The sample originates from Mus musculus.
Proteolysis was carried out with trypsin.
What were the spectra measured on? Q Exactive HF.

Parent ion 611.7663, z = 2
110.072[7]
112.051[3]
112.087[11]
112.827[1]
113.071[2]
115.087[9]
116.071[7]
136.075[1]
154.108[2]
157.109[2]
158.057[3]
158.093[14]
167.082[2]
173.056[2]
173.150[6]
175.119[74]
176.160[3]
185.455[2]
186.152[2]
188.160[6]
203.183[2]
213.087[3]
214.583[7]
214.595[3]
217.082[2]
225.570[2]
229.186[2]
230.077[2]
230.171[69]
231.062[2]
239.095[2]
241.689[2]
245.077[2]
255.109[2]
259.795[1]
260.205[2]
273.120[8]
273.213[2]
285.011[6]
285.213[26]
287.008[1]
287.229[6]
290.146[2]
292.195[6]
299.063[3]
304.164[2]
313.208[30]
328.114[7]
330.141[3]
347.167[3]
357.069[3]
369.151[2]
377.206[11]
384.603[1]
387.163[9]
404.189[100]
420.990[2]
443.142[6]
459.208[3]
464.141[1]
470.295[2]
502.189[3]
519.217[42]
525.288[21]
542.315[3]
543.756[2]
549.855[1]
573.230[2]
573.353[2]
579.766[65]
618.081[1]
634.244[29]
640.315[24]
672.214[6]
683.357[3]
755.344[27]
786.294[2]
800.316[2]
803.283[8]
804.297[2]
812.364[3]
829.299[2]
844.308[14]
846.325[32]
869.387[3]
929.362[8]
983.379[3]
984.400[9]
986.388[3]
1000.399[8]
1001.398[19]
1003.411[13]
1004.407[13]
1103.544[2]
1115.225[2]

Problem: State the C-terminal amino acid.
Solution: Residue: arginine (R).

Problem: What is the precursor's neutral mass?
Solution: 1221.518 Da; that is (m/z − 1.00728) times 2.

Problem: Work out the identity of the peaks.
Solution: 175.12 -> y1, 290.15 -> y2, 347.17 -> y3, 404.19 -> y4, 519.22 -> y5, 634.24 -> y6, 846.33 -> y8, 377.21 -> b1, 157.11 -> y1-H2O, 158.09 -> y1-NH3, 273.12 -> y2-NH3, 330.14 -> y3-NH3, 387.16 -> y4-NH3, 502.19 -> y5-NH3, 829.30 -> y8-NH3, 525.29 -> b3-CH4SO, 640.32 -> b4-CH4SO, 755.34 -> b5-CH4SO, 812.36 -> b6-CH4SO, 869.39 -> b7-CH4SO, 579.77 -> prec-CH4SO++, 230.08 -> internal-DGG, 328.11 -> internal-PDD, 443.14 -> internal-PDDD, 112.09 -> Imm-R-NH3, 230.17 -> intact tag

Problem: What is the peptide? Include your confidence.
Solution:
#1 [+229.1629]-M[+15.9949]PDDDGGDR - 0.99

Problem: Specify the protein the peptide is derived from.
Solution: Titin (Ttn, A2ASS6), residues 17723 to 17731.

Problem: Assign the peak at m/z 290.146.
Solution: The peak at m/z 290.146 is the ion y2, which here means the last 2 residues (DR), charge 1+.

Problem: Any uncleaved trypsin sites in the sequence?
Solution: No.

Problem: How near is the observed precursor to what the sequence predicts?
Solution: With a calculated m/z of 611.7640, the error comes to +3.7 ppm.